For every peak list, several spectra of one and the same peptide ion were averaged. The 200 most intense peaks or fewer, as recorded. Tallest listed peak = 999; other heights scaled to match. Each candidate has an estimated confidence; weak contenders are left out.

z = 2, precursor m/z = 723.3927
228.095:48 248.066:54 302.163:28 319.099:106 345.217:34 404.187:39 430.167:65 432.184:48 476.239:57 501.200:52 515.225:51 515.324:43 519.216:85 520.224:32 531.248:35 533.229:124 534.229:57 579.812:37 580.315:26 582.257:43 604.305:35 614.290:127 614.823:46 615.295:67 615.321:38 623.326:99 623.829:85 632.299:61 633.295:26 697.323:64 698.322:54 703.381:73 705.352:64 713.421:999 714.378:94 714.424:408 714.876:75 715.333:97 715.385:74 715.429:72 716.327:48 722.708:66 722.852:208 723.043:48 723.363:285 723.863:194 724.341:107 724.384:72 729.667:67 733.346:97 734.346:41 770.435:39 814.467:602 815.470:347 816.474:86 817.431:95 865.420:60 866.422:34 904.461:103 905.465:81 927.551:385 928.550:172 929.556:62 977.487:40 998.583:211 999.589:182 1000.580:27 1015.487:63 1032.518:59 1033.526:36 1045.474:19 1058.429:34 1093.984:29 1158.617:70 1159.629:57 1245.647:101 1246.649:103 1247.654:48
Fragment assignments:
345.22 y(3)
515.32 y(5)
713.42 y(7)
814.47 y(8)
927.55 y(9)
998.58 y(10)
1158.62 y(11)
579.81 y(11)²⁺
1245.65 y(12)
623.33 y(12)²⁺
519.22 b(5)
632.30 b(6)
733.35 b(7)
430.17 b(4)-H2O
614.29 b(6)-H2O
715.33 b(7)-H2O
604.31 a(6)
705.35 a(7)
714.38 parent-H2O²⁺
248.07 internal SC[Carbamidomethyl]
319.10 internal SC[Carbamidomethyl]A
432.18 internal SC[Carbamidomethyl]AL
520.22 b(5) 13C
580.32 y(11)²⁺ 13C
615.30 b(6)-H2O 13C
623.83 y(12)²⁺ 13C
633.30 b(6) 13C
714.42 y(7) 13C
714.88 parent-H2O²⁺ 13C
715.39 parent-H2O²⁺ 13C2
716.33 b(7)-H2O 13C
734.35 b(7) 13C
815.47 y(8) 13C
816.47 y(8) 13C2
928.55 y(9) 13C
929.56 y(9) 13C2
999.59 y(10) 13C
1000.58 y(10) 13C2
1159.63 y(11) 13C
1246.65 y(12) 13C
1247.65 y(12) 13C2
Candidates, best first:
- TVSC[Carbamidomethyl]ALTPTAVAVR 99%
Formula: C61H108N18O20S
Monoisotopic mass: 1444.7708 Da
Share of listed intensity explained: 68%
Residues the ladder does not order: T1-V2, P8-T9, A10-V11, A12-R14

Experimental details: Derived from Zea mays. Spectra were acquired by CID fragmentation.